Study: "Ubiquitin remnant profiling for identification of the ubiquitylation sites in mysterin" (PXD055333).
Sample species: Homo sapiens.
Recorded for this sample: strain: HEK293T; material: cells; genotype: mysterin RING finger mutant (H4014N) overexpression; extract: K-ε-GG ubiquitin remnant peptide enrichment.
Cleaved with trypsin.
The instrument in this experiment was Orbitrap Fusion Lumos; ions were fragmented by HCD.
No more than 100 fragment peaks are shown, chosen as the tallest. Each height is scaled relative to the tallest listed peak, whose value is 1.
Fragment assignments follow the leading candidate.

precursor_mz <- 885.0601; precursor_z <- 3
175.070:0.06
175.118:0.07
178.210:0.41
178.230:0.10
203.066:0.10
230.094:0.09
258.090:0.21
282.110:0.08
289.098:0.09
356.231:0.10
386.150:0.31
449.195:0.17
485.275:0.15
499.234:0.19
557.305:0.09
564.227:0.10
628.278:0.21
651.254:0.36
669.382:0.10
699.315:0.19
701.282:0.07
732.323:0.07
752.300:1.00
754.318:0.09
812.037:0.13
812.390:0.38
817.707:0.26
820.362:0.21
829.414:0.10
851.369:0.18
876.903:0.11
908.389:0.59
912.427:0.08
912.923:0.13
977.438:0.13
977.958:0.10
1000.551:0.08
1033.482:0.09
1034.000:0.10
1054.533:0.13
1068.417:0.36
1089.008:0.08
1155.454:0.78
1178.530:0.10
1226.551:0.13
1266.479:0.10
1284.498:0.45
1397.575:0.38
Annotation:
175.118 y1
449.195 y3
564.227 y4
651.254 y5
752.300 y6
851.369 y7
908.389 y8
1068.417 y9
1155.454 y10
1284.498 y11
1397.575 y12
820.362 y13(2+)
876.903 y14(2+)
912.427 y15(2+)
1033.482 y17(2+)
817.707 y20(3+)
203.066 b2
701.282 b6
1266.479 y11-H2O
1089.008 y18-NH3(2+)
282.110 b3-H2O
175.070 a2
230.094 PC[+57.0215]-CO internal
258.090 PC[+57.0215] internal
289.098 C[+57.0215]Q internal
356.231 LK[+114.0429] internal
386.150 PC[+57.0215]Q internal
485.275 K[+114.0429]LE internal
499.234 PC[+57.0215]QL internal
628.278 PC[+57.0215]QLE internal
699.315 PC[+57.0215]QLEA internal
912.923 y15(2+) iso1
Match: DSPC[+57.0215]QLEALK[+114.0429]LESC[+57.0215]GVTSDNC[+57.0215]R
Certainty: 0.99
Mods: carbamidomethylation on C4, a diglycine remnant of ubiquitin on K10, carbamidomethylation on C14 and carbamidomethylation on C21; Chemical formula: C104H173N33O42S3; Calculated mass: 2652.1578 Da; Explained intensity: 77%; Backbone bonds with an ion: 17 of 21; Species: Homo sapiens; Neutral mass: 2652.158 Da; Order not fixed by the main ion series: D1-S2, P3-Q5, N20-C21